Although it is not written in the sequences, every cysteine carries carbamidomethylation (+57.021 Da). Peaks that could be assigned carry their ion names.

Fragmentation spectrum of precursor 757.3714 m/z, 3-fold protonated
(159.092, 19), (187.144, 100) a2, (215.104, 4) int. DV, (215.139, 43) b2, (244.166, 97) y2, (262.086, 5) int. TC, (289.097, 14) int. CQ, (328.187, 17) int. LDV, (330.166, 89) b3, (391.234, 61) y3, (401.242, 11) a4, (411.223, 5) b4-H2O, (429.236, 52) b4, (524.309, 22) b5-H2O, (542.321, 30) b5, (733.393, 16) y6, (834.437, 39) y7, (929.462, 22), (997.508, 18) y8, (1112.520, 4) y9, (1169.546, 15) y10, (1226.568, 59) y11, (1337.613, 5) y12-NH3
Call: TLDVILTCQGGDYTNEVFPK [secure, 99%]
Molecular formula: C100H156N24O34S | Theoretical neutral mass: 2269.0936 Da | Error: -0.6 ppm | Explained intensity: 95% | Backbone bonds with an ion: 12 of 19 | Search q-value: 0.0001 | Species: Pseudomonas putida | Neutral mass: 2269.092 Da | Order not shown by the fragments: T1-L2, L6-Q9, N15-V17, P19-K20

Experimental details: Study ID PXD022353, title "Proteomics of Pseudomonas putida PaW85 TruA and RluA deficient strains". Sample: Pseudomonas putida KT2440. Experimental condition: strain: PaW85 (KT2440 isogenic); material: whole cells; genotype: truA deletion; medium: M9 glucose + casamino acids; time: mid-log phase. Cleavage enzyme: trypsin. Data were collected on LTQ Orbitrap XL.